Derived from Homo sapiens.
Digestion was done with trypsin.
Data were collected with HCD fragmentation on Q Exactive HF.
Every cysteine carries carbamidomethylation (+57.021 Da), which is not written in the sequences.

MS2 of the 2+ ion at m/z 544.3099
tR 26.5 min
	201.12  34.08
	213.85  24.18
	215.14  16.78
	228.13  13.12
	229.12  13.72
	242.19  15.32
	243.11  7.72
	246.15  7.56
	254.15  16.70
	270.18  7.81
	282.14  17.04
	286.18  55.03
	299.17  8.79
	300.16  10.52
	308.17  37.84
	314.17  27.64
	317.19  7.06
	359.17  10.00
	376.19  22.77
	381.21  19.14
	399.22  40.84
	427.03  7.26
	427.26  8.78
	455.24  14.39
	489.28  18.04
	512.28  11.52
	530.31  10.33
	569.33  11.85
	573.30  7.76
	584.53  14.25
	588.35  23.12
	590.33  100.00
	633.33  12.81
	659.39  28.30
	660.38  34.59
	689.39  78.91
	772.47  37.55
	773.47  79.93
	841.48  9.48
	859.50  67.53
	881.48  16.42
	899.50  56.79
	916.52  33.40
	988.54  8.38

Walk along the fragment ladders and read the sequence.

The precursor m/z of 544.3099 at charge 2+ translates to a neutral mass of 1086.605 Da.

y-ion ladder, read starting at the C-terminus, from H2O plus a proton (19.018):
y? 376.19: +357.17 = a gap (residues unknown)
y? 489.28: +113.09 = L/I
y? 590.33: +101.05 = T
y? 689.39: +99.06 = V
y? 859.50: +170.11 = a mass that would fit A + V, or G + L/I
y? 988.54: +129.04 = E
Last y ion to MH+: 99.07 = V

b series, N-terminal end first, starting from the mass of a proton (1.007):
b2 229.12: +228.11 = a mass that would fit D + L/I, or E + V, or M + P
b? 399.22: +170.10 = a mass that would fit A + V, or G + L/I

Putting the steps together: VE{170.10}VTL{357.17}. This is not a full sequence. Mass does not tell L from I, so L stands for either.

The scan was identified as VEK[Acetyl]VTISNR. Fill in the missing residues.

K[Acetyl] accounts for the 170.10 gap (calc. 170.106).
SNR accounts for the 357.17 gap (calc. 357.176).
Total: 1086.603 Da calculated, 1086.605 Da from the precursor.

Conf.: 0.99
Annotation:
376.19  y3
489.28  y4
590.33  y5
689.39  y6
859.50  y7
988.54  y8
229.12  b2
399.22  b3
359.17  y3-NH3
573.30  y5-NH3
381.21  b3-H2O
201.12  a2